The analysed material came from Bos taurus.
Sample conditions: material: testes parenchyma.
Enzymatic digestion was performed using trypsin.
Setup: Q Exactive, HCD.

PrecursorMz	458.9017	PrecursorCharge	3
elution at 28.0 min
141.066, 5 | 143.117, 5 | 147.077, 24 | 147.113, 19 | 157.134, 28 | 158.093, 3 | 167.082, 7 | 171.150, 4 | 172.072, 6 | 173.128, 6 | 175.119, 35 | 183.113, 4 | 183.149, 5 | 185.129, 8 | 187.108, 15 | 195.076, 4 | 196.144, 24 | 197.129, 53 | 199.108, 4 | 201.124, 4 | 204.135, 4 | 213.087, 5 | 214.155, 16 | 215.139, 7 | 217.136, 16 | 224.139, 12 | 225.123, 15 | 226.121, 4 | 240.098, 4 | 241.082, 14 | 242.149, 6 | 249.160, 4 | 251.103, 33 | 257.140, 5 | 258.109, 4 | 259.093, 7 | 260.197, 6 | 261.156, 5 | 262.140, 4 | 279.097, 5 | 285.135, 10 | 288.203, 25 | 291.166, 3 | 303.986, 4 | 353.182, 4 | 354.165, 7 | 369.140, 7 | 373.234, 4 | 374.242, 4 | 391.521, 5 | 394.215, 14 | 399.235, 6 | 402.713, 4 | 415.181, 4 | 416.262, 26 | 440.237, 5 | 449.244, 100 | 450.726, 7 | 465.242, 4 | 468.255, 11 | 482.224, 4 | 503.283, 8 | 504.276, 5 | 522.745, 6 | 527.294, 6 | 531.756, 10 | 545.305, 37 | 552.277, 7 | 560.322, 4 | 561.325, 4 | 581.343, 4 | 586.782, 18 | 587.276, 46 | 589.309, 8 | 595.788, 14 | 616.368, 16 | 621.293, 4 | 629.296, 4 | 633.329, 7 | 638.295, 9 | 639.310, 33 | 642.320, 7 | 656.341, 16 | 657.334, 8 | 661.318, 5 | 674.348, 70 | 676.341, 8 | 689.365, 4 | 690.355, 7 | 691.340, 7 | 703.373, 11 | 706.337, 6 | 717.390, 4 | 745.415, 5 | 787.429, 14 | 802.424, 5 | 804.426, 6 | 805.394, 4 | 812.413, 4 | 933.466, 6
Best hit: ALQEEIDRESGK, probability 0.99
PTMs: none
Precursor mass error: +3.3 ppm
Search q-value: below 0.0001
Source protein: Lysine-rich nucleolar protein 1 (KNOP1, A5D7J3)
Residues: 328-339
Neutral mass: 1373.683 Da
Order taken from the database: A1-L2, D7-E9
Ion assignments:
- y1, 147.113
- a2, 157.134
- b2, 185.129
- y2-NH3, 187.108
- y2, 204.135
- y3, 291.166
- y7²⁺, 402.713
- y9²⁺, 531.756
- y10-H2O²⁺, 586.782
- y10-NH3²⁺, 587.276
- y10²⁺, 595.788
- y6, 691.340
- y7, 804.426
- y8, 933.466